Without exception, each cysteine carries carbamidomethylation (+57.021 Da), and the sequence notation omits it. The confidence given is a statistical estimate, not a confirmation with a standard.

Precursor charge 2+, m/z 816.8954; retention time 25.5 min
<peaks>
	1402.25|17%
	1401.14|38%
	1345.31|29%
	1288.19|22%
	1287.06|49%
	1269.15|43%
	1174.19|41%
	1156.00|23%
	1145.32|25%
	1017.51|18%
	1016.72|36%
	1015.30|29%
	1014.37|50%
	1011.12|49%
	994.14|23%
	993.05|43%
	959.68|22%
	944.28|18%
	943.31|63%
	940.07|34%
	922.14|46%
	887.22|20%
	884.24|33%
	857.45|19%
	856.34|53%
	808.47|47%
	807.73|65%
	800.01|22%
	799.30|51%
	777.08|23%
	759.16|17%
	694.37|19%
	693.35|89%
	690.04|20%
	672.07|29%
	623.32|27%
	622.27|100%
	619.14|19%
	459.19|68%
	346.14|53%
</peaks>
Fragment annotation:
| m/z | ion |
|---|---|
| 346.14 | y3 |
| 459.19 | y4 |
| 622.27 | y5 |
| 693.35 | y6 |
| 856.34 | y7 |
| 943.31 | y8 |
| 1014.37 | y9 |
| 1145.32 | y10 |
| 1345.31 | y12 |
| 619.14 | b5 |
| 690.04 | b6 |
| 777.08 | b7 |
| 940.07 | b8 |
| 1011.12 | b9 |
| 1174.19 | b10 |
| 672.07 | b6-H2O |
| 759.16 | b7-H2O |
| 807.73 | precursor-H2O++ |
| 623.32 | y5 isotope |
| 694.37 | y6 isotope |
| 857.45 | y7 isotope |
| 944.28 | y8 isotope |
| 1015.30 | y9 isotope |
Proposed peptide: TWSLMASYAYLNGR
Confidence: 0.99
Modifications: none
Elemental formula: C74H109N19O21S
Calculated mass: 1631.7766 Da
Precursor mass error: -0.2 ppm
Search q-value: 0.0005
Precursor neutral mass: 1631.776 Da
Order taken from the database: T1-W2, S3-L4, N12-R14

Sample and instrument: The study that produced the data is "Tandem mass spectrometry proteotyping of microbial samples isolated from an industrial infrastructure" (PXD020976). The enzyme used for digestion was trypsin. MS used: LTQ Orbitrap. Fragments were measured at unit resolution, so match them within 0.5 m/z.